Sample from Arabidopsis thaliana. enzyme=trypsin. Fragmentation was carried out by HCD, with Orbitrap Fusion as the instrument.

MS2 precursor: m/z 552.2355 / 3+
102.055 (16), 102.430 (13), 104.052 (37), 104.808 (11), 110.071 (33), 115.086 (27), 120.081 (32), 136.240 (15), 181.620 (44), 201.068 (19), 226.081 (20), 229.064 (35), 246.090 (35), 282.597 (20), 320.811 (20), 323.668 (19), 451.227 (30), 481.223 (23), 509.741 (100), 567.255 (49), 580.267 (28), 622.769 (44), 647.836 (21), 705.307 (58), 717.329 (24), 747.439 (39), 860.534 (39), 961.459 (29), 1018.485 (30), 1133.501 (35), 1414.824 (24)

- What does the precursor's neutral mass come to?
  The calculation (m/z − 1.00728) × 3 returns 1653.685 Da.

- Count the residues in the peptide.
  Residue count: 13.

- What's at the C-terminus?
  Arginine (R).

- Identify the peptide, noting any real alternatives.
  MNFEDGPFHEFER (99%)

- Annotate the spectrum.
  * 102.055 = Imm-E
* 104.052 = Imm-M
* 110.071 = Imm-H
* 120.081 = Imm-F
* 229.064 = b2-NH3
* 246.090 = b2
* 451.227 = y3
* 481.223 = y7(2+)
* 509.741 = y8(2+)
* 567.255 = y9(2+)
* 580.267 = y4
* 622.769 = y10-H2O(2+)
* 705.307 = y11(2+)
* 717.329 = y5
* 961.459 = y7
* 1018.485 = y8
* 1133.501 = y9

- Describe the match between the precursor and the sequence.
  The deviation from the calculated m/z of 552.2367 is -2.1 ppm.